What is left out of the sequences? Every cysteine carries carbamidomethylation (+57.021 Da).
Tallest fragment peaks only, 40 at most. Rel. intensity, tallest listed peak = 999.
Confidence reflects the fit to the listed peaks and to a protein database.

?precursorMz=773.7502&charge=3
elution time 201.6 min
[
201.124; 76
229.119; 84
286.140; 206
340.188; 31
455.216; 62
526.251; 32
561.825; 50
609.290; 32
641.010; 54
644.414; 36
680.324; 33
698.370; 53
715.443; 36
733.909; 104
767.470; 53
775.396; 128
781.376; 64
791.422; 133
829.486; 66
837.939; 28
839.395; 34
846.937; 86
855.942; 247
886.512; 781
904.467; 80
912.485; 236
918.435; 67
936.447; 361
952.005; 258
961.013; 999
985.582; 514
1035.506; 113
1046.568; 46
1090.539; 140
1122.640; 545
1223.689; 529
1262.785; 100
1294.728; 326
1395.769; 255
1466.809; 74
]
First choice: DLGLPLEDATATHVGNAASIVVR 99%
PTMs: none
Elemental formula: C100H167N29O34
Calculated monoisotopic mass: 2318.2230 Da
Organism: Toxoplasma gondii
What each peak is:
- 201.124: a2
- 229.119: b2
- 286.140: b3
- 340.188: int(PLE)
- 455.216: int(PLED)
- 526.251: int(PLEDA)
- 561.825: y11(2+)
- 644.414: y6
- 715.443: y7
- 733.909: y15(2+)
- 791.422: y16(2+)
- 829.486: y8
- 846.937: y17-H2O(2+)
- 855.942: y17(2+)
- 886.512: y9
- 912.485: y18(2+)
- 952.005: y19-H2O(2+)
- 961.013: y19(2+)
- 985.582: y10
- 1122.640: y11
- 1223.689: y12
- 1294.728: y13
- 1395.769: y14
- 1466.809: y15

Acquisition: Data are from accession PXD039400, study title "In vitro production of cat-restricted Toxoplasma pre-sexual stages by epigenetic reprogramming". Species listed for the study: Homo sapiens and Toxoplasma gondii RH. Recorded for this sample: strain: RH AP2XII-1 mAID / AP2XI-2 mAID; material: infected human foreskin fibroblast cells; genotype: AP2XII-1 and AP2XI-2 conditional double knockdown (auxin-inducible degron); treatment: indole-3-acetic acid (AP2 depletion); time: 48 h; medium: DMEM with 10% fetal bovine serum. Proteins were proteolysed with trypsin. Analysis was carried out on Q Exactive HF.